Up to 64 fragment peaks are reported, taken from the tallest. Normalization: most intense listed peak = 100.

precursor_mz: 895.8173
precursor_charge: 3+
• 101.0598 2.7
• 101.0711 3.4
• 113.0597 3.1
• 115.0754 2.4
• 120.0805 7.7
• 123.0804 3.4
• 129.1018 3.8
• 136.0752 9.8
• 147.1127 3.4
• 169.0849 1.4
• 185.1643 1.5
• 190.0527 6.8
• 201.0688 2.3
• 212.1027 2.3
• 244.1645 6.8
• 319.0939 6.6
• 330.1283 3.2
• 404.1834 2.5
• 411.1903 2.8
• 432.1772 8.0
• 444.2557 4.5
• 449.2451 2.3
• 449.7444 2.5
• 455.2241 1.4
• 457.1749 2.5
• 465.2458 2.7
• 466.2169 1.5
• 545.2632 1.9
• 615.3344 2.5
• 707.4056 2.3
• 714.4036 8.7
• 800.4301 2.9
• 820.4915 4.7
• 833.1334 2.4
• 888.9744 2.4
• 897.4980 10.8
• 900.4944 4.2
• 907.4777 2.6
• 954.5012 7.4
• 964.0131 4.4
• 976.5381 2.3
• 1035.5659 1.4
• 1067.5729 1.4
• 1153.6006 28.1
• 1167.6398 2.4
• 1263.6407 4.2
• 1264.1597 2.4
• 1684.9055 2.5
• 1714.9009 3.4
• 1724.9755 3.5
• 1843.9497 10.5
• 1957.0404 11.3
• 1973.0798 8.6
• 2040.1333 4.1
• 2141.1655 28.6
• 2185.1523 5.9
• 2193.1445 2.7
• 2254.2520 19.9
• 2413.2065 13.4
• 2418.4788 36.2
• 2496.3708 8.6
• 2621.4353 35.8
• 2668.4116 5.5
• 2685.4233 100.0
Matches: {"[Acetyl]-M[Oxidation]ELITILEKTVSPDRLELEAAQK": "90%"}
Modifications: acetylation on the N-terminus and oxidation on M1; Chemical formula: C117H201N29O40S; Calculated mass: 2684.4306 Da; Precursor mass error: -0.2 ppm; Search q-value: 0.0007; Residues whose order the peaks leave open: K9-Q22
Peak identities: {"101.0711": "imm. Q", "129.1018": "y1-H2O", "147.1127": "y1", "190.0527": "b1", "319.0939": "b2", "404.1834": "a3", "432.1772": "b3", "545.2632": "b4", "907.4777": "y16²⁺", "964.0131": "y17²⁺", "1684.9055": "y15", "2040.1333": "y18", "2141.1655": "y19", "2254.2520": "y20", "2496.3708": "y22", "2685.4233": "p"}

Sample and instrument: The study's record names Homo sapiens and Mus musculus. Recorded for this sample: method: HCD, Orbitrap MS/MS peak list (MaxQuant). The proteins had been digested by trypsin. Peaks come from MaxQuant's processed lists, in which most multiply charged fragments are given as 1+.